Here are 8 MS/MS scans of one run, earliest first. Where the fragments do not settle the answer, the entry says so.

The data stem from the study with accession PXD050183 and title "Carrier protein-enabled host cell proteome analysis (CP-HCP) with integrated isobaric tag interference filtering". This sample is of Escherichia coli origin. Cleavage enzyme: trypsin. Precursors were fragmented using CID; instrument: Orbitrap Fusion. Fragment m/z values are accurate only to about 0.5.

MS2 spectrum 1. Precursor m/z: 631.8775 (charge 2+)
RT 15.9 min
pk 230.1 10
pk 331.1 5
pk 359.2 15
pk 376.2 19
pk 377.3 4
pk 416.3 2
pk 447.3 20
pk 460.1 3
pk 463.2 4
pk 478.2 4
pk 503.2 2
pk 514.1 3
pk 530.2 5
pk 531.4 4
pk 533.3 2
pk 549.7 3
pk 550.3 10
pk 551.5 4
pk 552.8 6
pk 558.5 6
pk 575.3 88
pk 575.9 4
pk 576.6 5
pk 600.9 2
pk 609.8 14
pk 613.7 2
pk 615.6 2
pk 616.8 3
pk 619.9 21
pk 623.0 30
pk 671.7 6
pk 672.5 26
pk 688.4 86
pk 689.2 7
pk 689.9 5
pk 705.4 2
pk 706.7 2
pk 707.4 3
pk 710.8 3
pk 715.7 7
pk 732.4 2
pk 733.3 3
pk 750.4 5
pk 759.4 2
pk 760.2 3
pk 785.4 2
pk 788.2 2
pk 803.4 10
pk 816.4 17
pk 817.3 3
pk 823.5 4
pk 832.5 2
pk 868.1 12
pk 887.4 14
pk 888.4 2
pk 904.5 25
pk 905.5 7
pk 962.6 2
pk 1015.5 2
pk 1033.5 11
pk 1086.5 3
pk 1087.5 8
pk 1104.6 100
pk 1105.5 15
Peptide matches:
1. [+229.1629]-ETDLQAK[+229.1629]	0.98
Precursor mass error: +9.6 ppm
Assigned peaks:
ion	m/z
a1	331.1
b1	359.2
y1	376.2
y1 iso1	377.3
y2	447.3
b2	460.1
b3 or y3	575.3
precursor-H2O^2	623.0
y4	688.4
y5-H2O	785.4
y5	803.4
b5	816.4
b5 iso1	817.3
b6	887.4
b6 iso1	888.4
y6	904.5
y6 iso1	905.5

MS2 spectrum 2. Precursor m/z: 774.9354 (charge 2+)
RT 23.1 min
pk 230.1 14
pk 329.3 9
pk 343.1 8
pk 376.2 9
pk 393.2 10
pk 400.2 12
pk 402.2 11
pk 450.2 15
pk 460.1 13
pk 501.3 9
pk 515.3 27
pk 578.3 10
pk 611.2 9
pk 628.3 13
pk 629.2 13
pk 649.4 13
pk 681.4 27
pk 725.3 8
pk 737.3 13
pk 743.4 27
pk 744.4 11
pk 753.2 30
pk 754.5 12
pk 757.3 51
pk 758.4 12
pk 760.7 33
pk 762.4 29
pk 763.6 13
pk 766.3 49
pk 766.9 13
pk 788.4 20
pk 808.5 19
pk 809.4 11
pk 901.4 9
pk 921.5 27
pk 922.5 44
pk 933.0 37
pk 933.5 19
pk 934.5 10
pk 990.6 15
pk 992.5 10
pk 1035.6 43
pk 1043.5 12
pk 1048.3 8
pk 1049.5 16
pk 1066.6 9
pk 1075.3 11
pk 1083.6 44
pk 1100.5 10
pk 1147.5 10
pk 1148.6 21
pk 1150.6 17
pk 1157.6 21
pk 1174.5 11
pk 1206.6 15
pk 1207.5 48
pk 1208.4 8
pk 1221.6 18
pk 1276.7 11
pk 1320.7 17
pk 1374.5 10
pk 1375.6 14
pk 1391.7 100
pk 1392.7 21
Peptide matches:
1. [+229.1629]-IGTGSYLPEQVR	0.75
Assigned peaks:
ion	m/z
b1	343.1
b2	400.2
y3	402.2
b3	501.3
y5-NH3	611.2
y5	628.3
precursor-H2O^2	766.3
b6	808.5
b6 iso1	809.4
b7	921.5
y9	1048.3
b9	1147.5
y11	1206.6

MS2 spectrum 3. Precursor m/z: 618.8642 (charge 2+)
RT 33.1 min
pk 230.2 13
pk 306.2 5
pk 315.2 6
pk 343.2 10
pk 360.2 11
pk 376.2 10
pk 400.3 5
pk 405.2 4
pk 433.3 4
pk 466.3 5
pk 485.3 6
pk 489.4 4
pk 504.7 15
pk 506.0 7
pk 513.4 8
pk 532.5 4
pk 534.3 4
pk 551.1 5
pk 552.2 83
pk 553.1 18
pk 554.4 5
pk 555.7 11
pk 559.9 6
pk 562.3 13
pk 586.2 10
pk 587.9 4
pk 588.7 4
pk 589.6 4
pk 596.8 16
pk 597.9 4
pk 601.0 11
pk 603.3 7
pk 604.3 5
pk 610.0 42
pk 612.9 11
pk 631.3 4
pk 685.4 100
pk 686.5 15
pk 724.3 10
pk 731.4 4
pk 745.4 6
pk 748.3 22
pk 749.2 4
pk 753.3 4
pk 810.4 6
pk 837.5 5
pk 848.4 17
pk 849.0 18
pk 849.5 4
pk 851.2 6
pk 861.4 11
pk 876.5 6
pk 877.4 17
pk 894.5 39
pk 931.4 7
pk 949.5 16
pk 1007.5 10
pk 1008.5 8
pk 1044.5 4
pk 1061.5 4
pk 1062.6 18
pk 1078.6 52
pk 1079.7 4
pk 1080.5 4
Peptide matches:
1. [+229.1629]-IGIGDYTIR	0.99
Precursor mass error: +5.0 ppm
Assigned peaks:
ion	m/z
a1	315.2
b1	343.2
b2	400.3
a3	485.3
b3	513.4
y4-H2O	534.3
y4	552.2
y4 iso1	553.1
precursor-H2O^2	610.0
b5	685.4
b5 iso1	686.5
y6	724.3
y7	837.5
b6	848.4
y8-H2O	876.5
y8-NH3	877.4
y8	894.5
b7-H2O	931.4
b7	949.5
b8-H2O	1044.5
b8	1062.6

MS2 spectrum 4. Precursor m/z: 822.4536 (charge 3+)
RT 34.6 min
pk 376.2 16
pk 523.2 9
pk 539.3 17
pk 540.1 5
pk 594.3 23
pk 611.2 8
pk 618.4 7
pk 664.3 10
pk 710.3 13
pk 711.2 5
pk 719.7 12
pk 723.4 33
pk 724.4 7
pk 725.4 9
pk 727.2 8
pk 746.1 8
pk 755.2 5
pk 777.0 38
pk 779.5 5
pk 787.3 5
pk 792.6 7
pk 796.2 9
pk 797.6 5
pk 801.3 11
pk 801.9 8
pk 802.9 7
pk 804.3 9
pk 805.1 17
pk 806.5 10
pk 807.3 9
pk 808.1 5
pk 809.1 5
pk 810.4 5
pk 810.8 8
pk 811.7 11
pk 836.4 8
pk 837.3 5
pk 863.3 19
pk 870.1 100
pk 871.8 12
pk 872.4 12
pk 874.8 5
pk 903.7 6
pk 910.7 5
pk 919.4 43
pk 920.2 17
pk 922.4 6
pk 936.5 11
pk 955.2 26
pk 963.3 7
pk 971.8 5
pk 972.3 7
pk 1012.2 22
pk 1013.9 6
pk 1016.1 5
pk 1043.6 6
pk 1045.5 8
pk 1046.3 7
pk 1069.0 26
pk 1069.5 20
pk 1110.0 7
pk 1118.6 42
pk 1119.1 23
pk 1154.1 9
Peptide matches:
1. TQVNNAVSVDEK[+229.1629]DIEAFK[+229.1629]	0.99
Precursor mass error: +7.1 ppm
Assigned peaks:
ion	m/z
y1	376.2
y2	523.2
b5-H2O	539.3
y3	594.3
b6-NH3	611.2
b7-NH3	710.3
b7-NH3 iso1	711.2
y8^2	719.7
y4	723.4
y4 iso1	724.4
b7	727.2
y9^2	777.0
b8-H2O	796.2
b13-H2O^2	806.5
y5	836.4
y5 iso1	837.3
y11^2	870.1
b14^2	872.4
y12^2	919.4
b15^2	936.5
y13^2	955.2
b16^2	971.8
y14^2	1012.2
b17^2	1045.5
y15^2	1069.0
y16^2	1118.6

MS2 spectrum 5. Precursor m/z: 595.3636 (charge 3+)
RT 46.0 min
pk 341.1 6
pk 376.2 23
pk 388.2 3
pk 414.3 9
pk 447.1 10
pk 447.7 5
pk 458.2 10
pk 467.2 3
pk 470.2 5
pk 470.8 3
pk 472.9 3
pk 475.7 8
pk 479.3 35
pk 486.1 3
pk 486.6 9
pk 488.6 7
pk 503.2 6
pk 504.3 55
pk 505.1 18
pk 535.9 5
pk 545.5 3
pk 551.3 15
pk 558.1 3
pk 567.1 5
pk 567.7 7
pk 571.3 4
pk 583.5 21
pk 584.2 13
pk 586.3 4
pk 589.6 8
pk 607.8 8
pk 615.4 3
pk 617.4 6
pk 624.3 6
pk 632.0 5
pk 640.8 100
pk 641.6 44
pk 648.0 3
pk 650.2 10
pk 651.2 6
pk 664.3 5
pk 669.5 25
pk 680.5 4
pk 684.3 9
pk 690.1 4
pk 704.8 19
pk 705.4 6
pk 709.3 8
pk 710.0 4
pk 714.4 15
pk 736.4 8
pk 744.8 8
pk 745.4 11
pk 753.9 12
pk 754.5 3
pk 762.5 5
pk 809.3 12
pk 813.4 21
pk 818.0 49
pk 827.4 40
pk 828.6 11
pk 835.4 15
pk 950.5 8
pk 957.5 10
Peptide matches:
1. [+229.1629]-ATIAQLPDQIGAK[+229.1629]	0.99
Precursor mass error: +4.5 ppm
Assigned peaks:
ion	m/z
y1	376.2
b6^2	414.3
y2	447.1
y7^2	479.3
y3	504.3
y3 iso1	505.1
y8^2	535.9
b9^2	584.2
b4	586.3
y4	617.4
b10^2	640.8
b11^2	669.5
b12^2	704.8
b5	714.4
y5	745.4
b6	827.4
b6 iso1	828.6
y7	957.5

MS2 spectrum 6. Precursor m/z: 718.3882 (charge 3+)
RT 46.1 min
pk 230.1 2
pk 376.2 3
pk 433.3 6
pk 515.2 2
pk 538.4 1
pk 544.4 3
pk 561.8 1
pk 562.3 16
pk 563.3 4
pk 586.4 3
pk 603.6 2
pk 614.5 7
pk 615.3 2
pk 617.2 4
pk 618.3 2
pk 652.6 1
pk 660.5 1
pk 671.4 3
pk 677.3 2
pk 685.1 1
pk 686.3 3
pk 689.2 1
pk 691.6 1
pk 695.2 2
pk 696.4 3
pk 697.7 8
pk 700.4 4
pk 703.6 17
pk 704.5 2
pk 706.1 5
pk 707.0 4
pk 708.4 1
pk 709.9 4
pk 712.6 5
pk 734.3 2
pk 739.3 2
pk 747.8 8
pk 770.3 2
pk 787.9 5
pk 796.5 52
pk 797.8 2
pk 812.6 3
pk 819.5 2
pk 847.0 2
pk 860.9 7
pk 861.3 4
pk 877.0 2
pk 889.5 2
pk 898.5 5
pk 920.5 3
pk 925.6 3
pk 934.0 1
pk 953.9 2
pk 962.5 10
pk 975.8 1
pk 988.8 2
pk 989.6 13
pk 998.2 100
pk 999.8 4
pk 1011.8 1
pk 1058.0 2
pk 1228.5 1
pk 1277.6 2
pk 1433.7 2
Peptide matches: unidentified

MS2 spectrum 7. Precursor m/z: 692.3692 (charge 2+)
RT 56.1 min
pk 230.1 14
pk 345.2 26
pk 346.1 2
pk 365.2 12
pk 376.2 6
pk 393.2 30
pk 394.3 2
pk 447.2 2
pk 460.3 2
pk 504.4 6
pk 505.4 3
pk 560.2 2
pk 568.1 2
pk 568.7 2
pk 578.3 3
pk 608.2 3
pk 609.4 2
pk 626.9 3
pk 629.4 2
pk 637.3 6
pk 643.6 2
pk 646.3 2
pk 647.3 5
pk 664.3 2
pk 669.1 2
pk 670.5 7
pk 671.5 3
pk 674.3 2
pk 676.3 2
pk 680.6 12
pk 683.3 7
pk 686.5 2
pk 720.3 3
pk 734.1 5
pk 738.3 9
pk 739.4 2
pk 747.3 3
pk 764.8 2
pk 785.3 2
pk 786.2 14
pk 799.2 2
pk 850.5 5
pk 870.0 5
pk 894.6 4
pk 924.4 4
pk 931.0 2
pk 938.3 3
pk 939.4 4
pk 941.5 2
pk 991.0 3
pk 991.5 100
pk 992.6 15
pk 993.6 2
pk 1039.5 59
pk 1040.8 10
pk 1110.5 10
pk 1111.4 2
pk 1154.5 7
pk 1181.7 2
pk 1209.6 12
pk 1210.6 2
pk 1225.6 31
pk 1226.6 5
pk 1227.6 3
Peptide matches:
1. [+229.1629]-YPFTWDAVR	0.99
Precursor mass error: +3.8 ppm
Assigned peaks:
ion	m/z
y3	345.2
a1	365.2
b1	393.2
b1 iso1	394.3
b3	637.3
precursor-H2O^2	683.3
b4-H2O	720.3
b4	738.3
b4 iso1	739.4
y6	747.3
b5	924.4
y8	991.5
y8 iso1	992.6
b6	1039.5
b7	1110.5
b7 iso1	1111.4
b8	1209.6
b8 iso1	1210.6

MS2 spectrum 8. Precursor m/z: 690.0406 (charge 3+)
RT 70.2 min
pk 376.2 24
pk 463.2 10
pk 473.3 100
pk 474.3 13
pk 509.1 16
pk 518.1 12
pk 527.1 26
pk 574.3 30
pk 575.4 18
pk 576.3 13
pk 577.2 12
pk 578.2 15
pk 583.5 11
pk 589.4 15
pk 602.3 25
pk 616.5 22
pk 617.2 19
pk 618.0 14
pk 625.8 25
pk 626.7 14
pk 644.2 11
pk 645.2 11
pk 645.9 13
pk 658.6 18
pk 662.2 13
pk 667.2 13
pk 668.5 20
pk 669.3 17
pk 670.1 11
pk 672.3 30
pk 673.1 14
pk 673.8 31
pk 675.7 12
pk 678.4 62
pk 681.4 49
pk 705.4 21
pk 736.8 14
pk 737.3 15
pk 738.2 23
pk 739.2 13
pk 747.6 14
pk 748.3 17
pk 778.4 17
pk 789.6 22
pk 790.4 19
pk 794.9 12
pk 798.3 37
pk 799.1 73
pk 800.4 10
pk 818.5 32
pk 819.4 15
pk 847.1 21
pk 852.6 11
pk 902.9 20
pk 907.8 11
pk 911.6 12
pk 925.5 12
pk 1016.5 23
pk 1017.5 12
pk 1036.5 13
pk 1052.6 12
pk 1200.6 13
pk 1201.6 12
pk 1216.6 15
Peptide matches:
1. FVTDLNQPVSVYMTPK[+229.1629]	0.99
Precursor mass error: +4.2 ppm
Assigned peaks:
ion	m/z
y1	376.2
b4	463.2
y2	473.3
y2 iso1	474.3
y3	574.3
y9^2	625.8
b6-H2O	672.3
y4	705.4
b14^2	798.3
b7	818.5
b7 iso1	819.4
b15^2	847.1
y14^2	911.6
b11	1200.6
b11 iso1	1201.6